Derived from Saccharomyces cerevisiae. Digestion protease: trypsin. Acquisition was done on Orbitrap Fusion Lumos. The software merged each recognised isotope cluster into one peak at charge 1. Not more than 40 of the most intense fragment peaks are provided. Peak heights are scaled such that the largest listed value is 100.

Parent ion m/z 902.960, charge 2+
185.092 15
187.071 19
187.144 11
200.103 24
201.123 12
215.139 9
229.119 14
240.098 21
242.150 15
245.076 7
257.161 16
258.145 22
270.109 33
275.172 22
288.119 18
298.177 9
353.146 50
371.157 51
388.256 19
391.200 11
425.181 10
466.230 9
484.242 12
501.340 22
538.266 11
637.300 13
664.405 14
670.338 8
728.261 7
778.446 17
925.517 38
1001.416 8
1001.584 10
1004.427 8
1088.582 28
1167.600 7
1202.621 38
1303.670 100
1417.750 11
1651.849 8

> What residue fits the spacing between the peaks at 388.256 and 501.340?
Gap of 113.084 observed, consistent with residue mass 113.084 for leucine or isoleucine (L/I).

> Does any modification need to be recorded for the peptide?
No modification to report.

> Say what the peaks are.
275.172 → y2+
388.256 → y3+
501.340 → y4+
664.405 → y5+
778.446 → y6+
925.517 → y7+
1088.582 → y8+
1202.621 → y9+
1303.670 → y10+
187.071 → b2+
288.119 → b3+
257.161 → y2-H2O+
258.145 → y2-NH3+
270.109 → b3-H2O+
371.157 → b4-H2O+
484.242 → b5-H2O+
187.144 → int(TL-CO)
215.139 → int(TL)
242.150 → int(IQ)
391.200 → int(NYL)
425.181 → int(NYF)
538.266 → int(FNYL)

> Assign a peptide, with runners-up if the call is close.
DATTLTNYFNYLIQK - 99%